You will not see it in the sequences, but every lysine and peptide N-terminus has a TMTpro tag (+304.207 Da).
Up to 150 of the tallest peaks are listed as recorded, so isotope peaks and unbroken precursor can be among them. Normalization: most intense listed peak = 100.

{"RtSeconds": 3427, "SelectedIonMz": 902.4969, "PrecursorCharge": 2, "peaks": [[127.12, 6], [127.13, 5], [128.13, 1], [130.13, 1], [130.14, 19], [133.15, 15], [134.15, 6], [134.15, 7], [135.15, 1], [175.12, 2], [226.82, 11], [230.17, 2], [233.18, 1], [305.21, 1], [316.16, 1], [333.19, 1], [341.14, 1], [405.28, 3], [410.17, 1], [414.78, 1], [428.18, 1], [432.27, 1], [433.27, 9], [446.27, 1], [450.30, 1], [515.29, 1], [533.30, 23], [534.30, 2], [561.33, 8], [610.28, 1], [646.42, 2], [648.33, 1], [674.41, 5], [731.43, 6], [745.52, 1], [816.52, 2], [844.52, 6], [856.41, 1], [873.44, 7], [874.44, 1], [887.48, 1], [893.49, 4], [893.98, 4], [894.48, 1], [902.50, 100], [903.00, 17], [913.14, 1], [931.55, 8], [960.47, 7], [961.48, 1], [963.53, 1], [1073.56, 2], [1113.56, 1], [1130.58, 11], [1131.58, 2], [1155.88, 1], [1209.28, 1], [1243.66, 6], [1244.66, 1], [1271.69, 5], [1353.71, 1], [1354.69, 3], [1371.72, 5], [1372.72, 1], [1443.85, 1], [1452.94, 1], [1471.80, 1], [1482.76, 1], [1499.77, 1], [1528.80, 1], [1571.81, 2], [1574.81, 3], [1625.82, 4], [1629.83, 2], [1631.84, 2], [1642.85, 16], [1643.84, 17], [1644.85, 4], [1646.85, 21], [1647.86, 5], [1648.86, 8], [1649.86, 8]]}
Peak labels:
902.50,precursor^2
533.30,y5
130.14,reporter ion
903.00,precursor^2 13C
133.15,reporter ion
1130.58,y11
433.27,b1
561.33,b2
931.55,b6
134.15,reporter ion
873.44,y8
960.47,y9
134.15,reporter ion
1243.66,y12
731.43,b4
127.12,reporter ion
844.52,b5
1371.72,y13
674.41,b3
127.13,reporter ion
1271.69,b9
893.49,precursor-H2O^2
405.28,a1
1354.69,y13-NH3
175.12,y1
1131.58,y11 13C
534.30,y5 13C
816.52,a5
646.42,a3
1073.56,y10
648.33,y6
446.27,y4
316.16,y3-NH3
305.21,tag ion
1372.72,y13 13C
874.44,y8 13C
333.19,y3
341.14,internal PQD
130.13,reporter ion
428.18,internal SPQD
856.41,y8-NH3
128.13,reporter ion
515.29,y5-H2O
1353.71,y13-H2O
135.15,reporter ion
961.48,y9 13C
1471.80,b11
Rank 1: QQLGLSPQDSLGTR (99%)
Calculated monoisotopic mass: 1802.9811 Da | Matched intensity: 72% | Backbone bonds with an ion: 11 of 13 | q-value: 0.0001 | Neutral mass: 1802.979 Da

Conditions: Enzyme: trypsin. MS instrument: Orbitrap Fusion Lumos.